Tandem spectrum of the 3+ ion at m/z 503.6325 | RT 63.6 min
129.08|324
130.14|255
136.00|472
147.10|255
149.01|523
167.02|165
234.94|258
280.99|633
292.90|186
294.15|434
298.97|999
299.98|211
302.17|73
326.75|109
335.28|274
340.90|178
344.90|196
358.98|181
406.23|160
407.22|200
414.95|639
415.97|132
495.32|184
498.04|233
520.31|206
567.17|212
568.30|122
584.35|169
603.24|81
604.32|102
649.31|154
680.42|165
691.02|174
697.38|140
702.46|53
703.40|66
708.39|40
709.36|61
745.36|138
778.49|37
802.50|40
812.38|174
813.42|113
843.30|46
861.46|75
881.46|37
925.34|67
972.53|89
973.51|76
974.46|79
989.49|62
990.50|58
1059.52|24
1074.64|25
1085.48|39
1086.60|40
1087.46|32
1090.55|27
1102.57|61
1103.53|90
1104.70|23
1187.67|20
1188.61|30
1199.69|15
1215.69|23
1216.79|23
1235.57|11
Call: KDRIAIYELLFK, very high, 99%
Molecular formula: C72H117N17O18 | Calculated monoisotopic mass: 1507.8762 Da | Explained intensity: 34% | Bond coverage: 8 of 11 | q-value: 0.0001 | Measured neutral mass: 1507.876 Da
Marked peaks: 147.10 -> y1 | 294.15 -> y2 | 407.22 -> y3 | 520.31 -> y4 | 649.31 -> y5 | 812.38 -> y6 | 691.02 -> y11++ | 584.35 -> b5 | 292.90 -> b5++ | 697.38 -> b6 | 989.49 -> b8 | 1102.57 -> b9 | 1215.69 -> b10 | 129.08 -> y1-H2O | 680.42 -> b6-NH3 | 972.53 -> b8-NH3 | 495.32 -> b4-H2O or b8++ | 136.00 -> Y immonium | 813.42 -> y6 isotope

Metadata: Species of origin: Xenopus laevis. The study asks why the histone variant H3.3, and in particular its serine 31, is required for Xenopus gastrulation. Biotinylated H3.3 N-terminal tail peptides (wild type, S31A, phospho-mimic S31D) were used as baits in pull-downs from interphase or mitotic Xenopus egg extracts to identify proteins attracted or repelled by the S31 change. The sample: material: egg extract; extract: biotinylated H3.3 N-terminal tail peptide pull-down, streptavidin beads. Digestion: trypsin. Precursors were fragmented using HCD; instrument: Orbitrap Fusion. Fragments were measured at unit resolution, so match them within 0.5 m/z.